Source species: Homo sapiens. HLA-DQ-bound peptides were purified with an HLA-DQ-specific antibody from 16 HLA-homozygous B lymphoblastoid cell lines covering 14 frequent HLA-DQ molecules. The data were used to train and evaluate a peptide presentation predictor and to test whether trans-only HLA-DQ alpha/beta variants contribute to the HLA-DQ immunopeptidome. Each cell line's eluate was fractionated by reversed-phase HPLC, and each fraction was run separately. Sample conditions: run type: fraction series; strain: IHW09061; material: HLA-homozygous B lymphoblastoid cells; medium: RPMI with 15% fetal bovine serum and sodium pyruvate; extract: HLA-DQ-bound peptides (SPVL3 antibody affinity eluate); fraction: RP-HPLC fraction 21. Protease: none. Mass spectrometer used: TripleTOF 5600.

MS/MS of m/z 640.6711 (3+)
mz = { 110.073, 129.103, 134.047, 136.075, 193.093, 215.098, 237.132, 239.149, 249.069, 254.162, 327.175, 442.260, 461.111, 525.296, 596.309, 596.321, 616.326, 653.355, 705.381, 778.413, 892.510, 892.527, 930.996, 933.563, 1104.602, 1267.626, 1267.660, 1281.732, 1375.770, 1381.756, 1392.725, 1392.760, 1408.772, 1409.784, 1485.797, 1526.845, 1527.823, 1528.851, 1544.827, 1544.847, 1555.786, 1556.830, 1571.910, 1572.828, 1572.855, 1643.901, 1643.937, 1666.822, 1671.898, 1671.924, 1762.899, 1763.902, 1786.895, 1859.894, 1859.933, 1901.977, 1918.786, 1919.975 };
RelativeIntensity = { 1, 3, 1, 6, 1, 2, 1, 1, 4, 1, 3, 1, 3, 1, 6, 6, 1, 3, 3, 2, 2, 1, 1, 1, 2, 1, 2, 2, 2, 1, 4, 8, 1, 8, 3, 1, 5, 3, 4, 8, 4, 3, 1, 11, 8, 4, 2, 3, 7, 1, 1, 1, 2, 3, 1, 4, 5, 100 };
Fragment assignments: y1 at 134.047, y2 at 249.069, y11 at 1267.626, y15 at 1666.822, y16 at 1763.902, b2 at 254.162, b6 at 653.355, b6²⁺ at 327.175, b13 at 1409.784, b13²⁺ at 705.381, b14 at 1572.828, b15 at 1671.898, b16 at 1786.895, b2-NH3 at 237.132, b13-NH3 at 1392.760, b14-NH3 at 1555.786, b14-NH3²⁺ at 778.413, a14 at 1544.847, a15 at 1643.901, parent at 1919.975, imm(Y) at 136.075
Ranking:
- RPGRGEPRFISVGYVDD | 90%
Modifications: none; Formula: C84H130N26O26; Calculated mass: 1918.9650 Da; Precursor mass error: +13.8 ppm; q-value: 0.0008; Neutral mass: 1918.991 Da